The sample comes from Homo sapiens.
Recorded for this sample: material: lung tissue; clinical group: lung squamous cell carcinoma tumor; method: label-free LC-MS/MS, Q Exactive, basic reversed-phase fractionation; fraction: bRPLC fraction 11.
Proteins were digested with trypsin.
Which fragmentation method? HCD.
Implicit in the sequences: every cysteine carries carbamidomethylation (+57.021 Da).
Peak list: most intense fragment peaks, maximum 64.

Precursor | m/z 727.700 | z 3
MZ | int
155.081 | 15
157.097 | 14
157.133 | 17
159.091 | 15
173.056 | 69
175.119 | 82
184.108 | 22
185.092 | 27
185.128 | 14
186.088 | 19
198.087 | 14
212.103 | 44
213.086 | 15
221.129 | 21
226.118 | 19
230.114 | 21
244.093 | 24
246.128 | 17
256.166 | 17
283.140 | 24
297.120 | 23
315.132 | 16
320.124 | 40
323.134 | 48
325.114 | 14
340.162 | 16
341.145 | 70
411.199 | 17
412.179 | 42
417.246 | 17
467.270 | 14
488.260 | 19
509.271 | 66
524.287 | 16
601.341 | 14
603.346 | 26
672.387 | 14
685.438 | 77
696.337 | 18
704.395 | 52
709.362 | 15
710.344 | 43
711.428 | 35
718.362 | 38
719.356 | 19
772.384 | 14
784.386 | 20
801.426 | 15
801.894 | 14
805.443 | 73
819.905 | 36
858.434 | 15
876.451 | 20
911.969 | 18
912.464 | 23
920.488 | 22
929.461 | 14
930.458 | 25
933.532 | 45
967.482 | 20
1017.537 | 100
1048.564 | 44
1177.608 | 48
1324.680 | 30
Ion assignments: 175.12 y1+, 417.25 y3+, 603.35 y5+, 704.40 y6+, 805.44 y7+, 933.53 y8+, 467.27 y8++, 1048.56 y9+, 1177.61 y10+, 1324.68 y11+, 784.39 y13++, 819.91 y14++, 876.45 y15++, 911.97 y16++, 230.11 b2+, 718.36 y12-NH3++, 967.48 y17-NH3++, 212.10 b2-H2O+, 213.09 b2-NH3+, 340.16 b3-H2O+, 341.15 b3-NH3+, 411.20 b4-H2O+, 412.18 b4-NH3+, 524.29 b5-H2O+, 710.34 b7-H2O+, 930.46 b17-NH3++, 157.13 internal-AL-CO, 185.13 internal-AL, 244.09 internal-DQ, 256.17 internal-ALA, 315.13 internal-ADQ, 912.46 y16++ isotope
Sequences that fit:
* QTQALADQFEDKTTSVLER at M+1	0.90
Modified residues: none
Molecular formula: C92H150N26O35
Bond coverage: 14 of 18
Protein match: Tetratricopeptide repeat protein 27 (TTC27, Q6P3X3)
Taxon: Homo sapiens
Measured neutral mass: 2180.078 Da (M+1 peak)